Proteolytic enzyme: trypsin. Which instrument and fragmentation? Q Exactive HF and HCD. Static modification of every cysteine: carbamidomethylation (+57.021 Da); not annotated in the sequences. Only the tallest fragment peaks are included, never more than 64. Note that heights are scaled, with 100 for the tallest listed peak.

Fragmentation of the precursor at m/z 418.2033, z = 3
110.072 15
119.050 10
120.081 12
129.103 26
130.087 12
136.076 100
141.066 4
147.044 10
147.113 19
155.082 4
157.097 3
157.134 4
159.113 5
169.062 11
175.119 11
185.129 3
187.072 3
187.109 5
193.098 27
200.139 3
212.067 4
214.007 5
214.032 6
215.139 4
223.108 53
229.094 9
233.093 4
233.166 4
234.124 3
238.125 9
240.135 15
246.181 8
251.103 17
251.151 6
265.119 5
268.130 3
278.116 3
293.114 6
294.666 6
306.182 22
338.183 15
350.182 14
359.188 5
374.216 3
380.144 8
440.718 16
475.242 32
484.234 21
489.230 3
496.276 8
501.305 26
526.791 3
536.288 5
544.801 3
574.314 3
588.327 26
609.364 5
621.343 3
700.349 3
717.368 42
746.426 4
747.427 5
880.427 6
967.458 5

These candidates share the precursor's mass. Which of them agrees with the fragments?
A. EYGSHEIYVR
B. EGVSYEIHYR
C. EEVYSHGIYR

The answer is EGVSYEIHYR, option B. Matched b and y ions: 2 for A, 13 for B and 2 for C.

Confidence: confident
Interpreted peaks: immonium H = 110.072; int. GV-CO = 129.103; immonium Y = 136.076; int. GV = 157.097; int. VS-CO = 159.113; b2-H2O+ = 169.062; y1+ = 175.119; b2+ = 187.072; int. VS = 187.109; int. SY-CO = 223.108; int. SY-H2O = 233.093; y3++ = 238.125; int. SY = 251.103; int. IH = 251.151; int. YE-CO = 265.119; b3-H2O+ = 268.130; int. YE = 293.114; y4++ = 294.666; y2+ = 338.183; y5-H2O++ = 350.182; y5++ = 359.188; int. SYE = 380.144; y6++ = 440.718; y3+ = 475.242; y7++ = 484.234; y4+ = 588.327; y5-NH3+ = 700.349; y5+ = 717.368; y6+ = 880.427; y7+ = 967.458